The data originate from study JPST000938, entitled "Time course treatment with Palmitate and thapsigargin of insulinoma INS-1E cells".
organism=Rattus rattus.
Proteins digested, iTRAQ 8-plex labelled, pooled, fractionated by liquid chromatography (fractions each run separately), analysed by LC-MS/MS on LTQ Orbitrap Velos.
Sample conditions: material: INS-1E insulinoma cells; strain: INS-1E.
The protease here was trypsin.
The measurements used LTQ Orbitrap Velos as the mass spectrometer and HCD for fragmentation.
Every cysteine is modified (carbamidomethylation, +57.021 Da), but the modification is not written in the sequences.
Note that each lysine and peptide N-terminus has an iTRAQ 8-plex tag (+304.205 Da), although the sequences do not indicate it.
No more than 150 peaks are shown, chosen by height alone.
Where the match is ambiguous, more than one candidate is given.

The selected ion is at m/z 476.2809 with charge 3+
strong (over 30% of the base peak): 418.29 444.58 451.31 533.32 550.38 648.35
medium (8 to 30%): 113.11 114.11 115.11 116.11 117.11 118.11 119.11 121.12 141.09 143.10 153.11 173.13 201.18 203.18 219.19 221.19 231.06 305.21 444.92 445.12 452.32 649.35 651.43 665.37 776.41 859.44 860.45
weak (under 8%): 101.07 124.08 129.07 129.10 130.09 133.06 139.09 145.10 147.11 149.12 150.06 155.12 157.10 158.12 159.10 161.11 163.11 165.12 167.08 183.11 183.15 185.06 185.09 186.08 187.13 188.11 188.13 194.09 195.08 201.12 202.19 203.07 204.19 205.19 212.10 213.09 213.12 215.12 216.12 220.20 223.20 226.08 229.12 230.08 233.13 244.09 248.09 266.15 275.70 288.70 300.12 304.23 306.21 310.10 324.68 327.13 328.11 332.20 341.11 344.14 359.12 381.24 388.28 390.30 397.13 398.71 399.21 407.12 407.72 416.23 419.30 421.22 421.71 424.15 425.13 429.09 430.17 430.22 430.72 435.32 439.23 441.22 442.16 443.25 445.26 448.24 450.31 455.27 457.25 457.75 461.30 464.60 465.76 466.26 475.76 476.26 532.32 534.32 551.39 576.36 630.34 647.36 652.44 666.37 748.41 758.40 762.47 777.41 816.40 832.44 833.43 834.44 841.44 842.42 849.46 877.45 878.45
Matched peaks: 101.07 -> immonium Q, 113.11 -> reporter ion, 114.11 -> reporter ion, 115.11 -> reporter ion, 116.11 -> reporter ion, 117.11 -> reporter ion, 118.11 -> reporter ion, 119.11 -> reporter ion, 121.12 -> reporter ion, 173.13 -> internal TV-CO, 183.11 -> internal TV-H2O, 201.12 -> internal TV, 203.07 -> internal DD-CO, 231.06 -> internal DD, 244.09 -> internal DQ, 275.70 -> y2++, 305.21 -> whole tag, 306.21 -> whole tag 13C, 359.12 -> internal DDQ, 381.24 -> y4-H2O++, 390.30 -> a1+, 418.29 -> b1+, 419.30 -> b1+ 13C, 451.31 -> y1+, 452.32 -> y1+ 13C, 533.32 -> b2+, 534.32 -> b2+ 13C, 550.38 -> y2+, 551.39 -> y2+ 13C, 630.34 -> b3-H2O+, 648.35 -> b3+, 649.35 -> b3+ 13C, 651.43 -> y3+, 652.44 -> y3+ 13C, 748.41 -> a4+, 758.40 -> b4-H2O+, 762.47 -> y4-NH3+, 776.41 -> b4+, 777.41 -> b4+ 13C, 849.46 -> a5+, 859.44 -> b5-H2O+, 860.45 -> b5-H2O+ 13C, 877.45 -> b5+, 878.45 -> b5+ 13C
Candidates:
* IDDQTVK (confidence 99%)
Modified residues: only the fixed ones; Chemical formula: C48[13C]14H107N15[15N]2O20; Intensity explained: 60%; Precursor neutral mass: 1425.821 Da